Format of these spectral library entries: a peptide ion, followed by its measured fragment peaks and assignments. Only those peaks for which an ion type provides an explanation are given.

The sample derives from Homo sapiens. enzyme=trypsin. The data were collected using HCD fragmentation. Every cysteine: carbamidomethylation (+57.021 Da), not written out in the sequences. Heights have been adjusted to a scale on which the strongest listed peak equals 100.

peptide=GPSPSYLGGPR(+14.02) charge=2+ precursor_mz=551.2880
86.097 = 8% "imm. L/I" | 127.087 = 56% "a2"
136.076 = 53% "imm. Y" | 155.082 = 70% "b2"
157.097 = 18% "internal-PS-CO" | 167.082 = 7% "internal-PS-H2O"
185.093 = 28% "internal-PS" | 189.134 = 5% "y1"
224.103 = 11% "b3-H2O" | 242.114 = 40% "b3"
330.143 = 8% "internal-PSY-H2O" | 343.211 = 8% "y3"
348.155 = 11% "internal-PSY" | 400.231 = 52% "y4"
430.735 = 73% "y8^2" | 465.246 = 29% "y9-H2O^2"
513.314 = 36% "y5" | 676.378 = 38% "y6"
763.411 = 43% "y7" | 860.462 = 100% "y8"
947.495 = 49% "y9"
Probability: 99%

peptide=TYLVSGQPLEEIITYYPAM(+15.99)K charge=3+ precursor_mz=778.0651
237.124 = 68% "a2" | 265.118 = 58% "b2"
294.149 = 8% "y2" | 316.133 = 6% "internal-PAM(+15.99)"
340.186 = 10% "internal-PLE" | 378.203 = 53% "b3"
398.240 = 38% "y4-CH4SO" | 462.238 = 100% "y4"
469.228 = 18% "internal-PLEE" | 477.273 = 7% "b4"
501.762 = 5% "y8^2" | 564.302 = 5% "b5"
625.299 = 55% "y5" | 695.392 = 6% "internal-PLEEII"
749.382 = 40% "b7" | 788.357 = 40% "y6"
825.417 = 22% "y7-CH4SO" | 889.411 = 82% "y7"
938.497 = 19% "y8-CH4SO" | 959.510 = 9% "b9"
1002.487 = 40% "y8" | 1217.605 = 30% "b11"
1244.634 = 8% "y10" | 1330.683 = 8% "b12"
Probability: 99%

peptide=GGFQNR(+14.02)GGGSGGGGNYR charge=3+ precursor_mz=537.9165
115.050 = 8% "b2" | 120.081 = 100% "imm. F"
136.076 = 4% "imm. Y" | 145.060 = 4% "internal-GS"
175.119 = 9% "y1" | 262.119 = 6% "b3"
276.134 = 6% "internal-FQ" | 283.638 = 5% "y5^2"
329.159 = 4% "b6-NH3^2" | 338.183 = 7% "y2"
435.201 = 4% "y3-NH3" | 452.226 = 6% "y3"
509.246 = 15% "y4" | 554.766 = 9% "y12^2"
566.267 = 29% "y5" | 602.780 = 11% "y13-H2O^2"
603.278 = 11% "y13-NH3^2" | 611.786 = 82% "y13^2"
623.289 = 38% "y6" | 657.310 = 4% "b6-NH3"
666.810 = 13% "y14-H2O^2" | 667.304 = 42% "y14-NH3^2"
675.816 = 96% "y14^2" | 680.310 = 51% "y7"
714.330 = 4% "b7-NH3" | 731.358 = 5% "b7"
749.349 = 17% "y15^2" | 767.345 = 13% "y8"
788.378 = 6% "b8" | 824.365 = 10% "y9"
845.400 = 8% "b9" | 881.386 = 6% "y10"
938.407 = 14% "y11"
Probability: 99%

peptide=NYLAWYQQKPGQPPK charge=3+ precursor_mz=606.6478
129.102 = 8% "y1-H2O" | 136.076 = 42% "imm. Y"
159.092 = 22% "imm. W" | 226.119 = 8% "internal-QP"
244.166 = 17% "y2" | 250.119 = 100% "a2"
258.124 = 16% "internal-AW" | 278.113 = 35% "b2"
292.129 = 8% "internal-YQ" | 341.218 = 79% "y3"
371.208 = 8% "internal-LAW" | 391.197 = 29% "b3"
495.776 = 6% "y9-NH3^2" | 585.816 = 31% "y10^2"
623.351 = 55% "y6" | 670.342 = 6% "y11-NH3^2"
678.857 = 39% "y11^2" | 714.374 = 67% "y12^2"
751.446 = 20% "y7" | 770.916 = 45% "y13^2"
862.477 = 6% "y8-NH3" | 879.503 = 17% "y8"
990.541 = 8% "y9-NH3" | 1007.564 = 17% "y9"
1170.629 = 18% "y10"
Probability: 99%